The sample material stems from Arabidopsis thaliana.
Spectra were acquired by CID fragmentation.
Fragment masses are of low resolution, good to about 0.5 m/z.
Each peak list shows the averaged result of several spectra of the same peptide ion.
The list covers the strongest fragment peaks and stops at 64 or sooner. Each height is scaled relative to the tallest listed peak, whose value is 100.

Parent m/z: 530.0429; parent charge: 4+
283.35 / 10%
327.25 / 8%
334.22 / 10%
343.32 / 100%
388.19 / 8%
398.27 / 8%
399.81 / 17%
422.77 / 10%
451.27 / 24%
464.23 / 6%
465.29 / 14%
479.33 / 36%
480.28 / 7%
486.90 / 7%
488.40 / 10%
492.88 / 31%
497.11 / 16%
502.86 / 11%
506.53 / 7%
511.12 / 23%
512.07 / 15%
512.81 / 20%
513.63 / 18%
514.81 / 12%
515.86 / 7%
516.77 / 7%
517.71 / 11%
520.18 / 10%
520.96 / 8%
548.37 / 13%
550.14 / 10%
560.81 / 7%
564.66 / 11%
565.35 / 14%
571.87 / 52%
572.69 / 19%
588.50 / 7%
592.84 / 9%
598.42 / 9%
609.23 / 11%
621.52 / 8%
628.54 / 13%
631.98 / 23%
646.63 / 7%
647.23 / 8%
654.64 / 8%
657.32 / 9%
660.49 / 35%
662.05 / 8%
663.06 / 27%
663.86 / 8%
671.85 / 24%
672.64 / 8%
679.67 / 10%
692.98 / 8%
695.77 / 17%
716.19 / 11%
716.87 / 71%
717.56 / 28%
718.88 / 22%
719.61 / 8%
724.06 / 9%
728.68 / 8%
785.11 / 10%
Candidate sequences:
1. [+304.2054]-C[+57.0215]YFSLAC[+57.0215]LLHPK[+304.2054] 0.99
Mods: an iTRAQ 8-plex tag on the N-terminus, carbamidomethylation on C1, carbamidomethylation on C7 and an iTRAQ 8-plex tag on K12
Organism: Arabidopsis thaliana
Interpreted peaks:
283.35 / 10% [?]
327.25 / 8% [?]
334.22 / 10% [?]
343.32 / 100% [y3^2+]
388.19 / 8% [?]
398.27 / 8% [?]
399.81 / 17% [?]
422.77 / 10% [?]
451.27 / 24% [y1]
464.23 / 6% [?]
465.29 / 14% [b1]
479.33 / 36% [?]
480.28 / 7% [?]
486.90 / 7% [?]
488.40 / 10% [?]
492.88 / 31% [?]
497.11 / 16% [?]
502.86 / 11% [?]
506.53 / 7% [?]
511.12 / 23% [?]
512.07 / 15% [?]
512.81 / 20% [?]
513.63 / 18% [?]
514.81 / 12% [?]
515.86 / 7% [?]
516.77 / 7% [?]
517.71 / 11% [?]
520.18 / 10% [?]
520.96 / 8% [?]
548.37 / 13% [y2]
550.14 / 10% [?]
560.81 / 7% [?]
564.66 / 11% [?]
565.35 / 14% [?]
571.87 / 52% [y7^2+]
572.69 / 19% [?]
588.50 / 7% [?]
592.84 / 9% [?]
598.42 / 9% [?]
609.23 / 11% [?]
621.52 / 8% [?]
628.54 / 13% [?]
631.98 / 23% [?]
646.63 / 7% [?]
647.23 / 8% [?]
654.64 / 8% [?]
657.32 / 9% [?]
660.49 / 35% [b8^2+]
662.05 / 8% [?]
663.06 / 27% [?]
663.86 / 8% [?]
671.85 / 24% [y9^2+]
672.64 / 8% [?]
679.67 / 10% [?]
692.98 / 8% [?]
695.77 / 17% [?]
716.19 / 11% [?]
716.87 / 71% [b9^2+]
717.56 / 28% [?]
718.88 / 22% [?]
719.61 / 8% [?]
724.06 / 9% [?]
728.68 / 8% [?]
785.11 / 10% [?]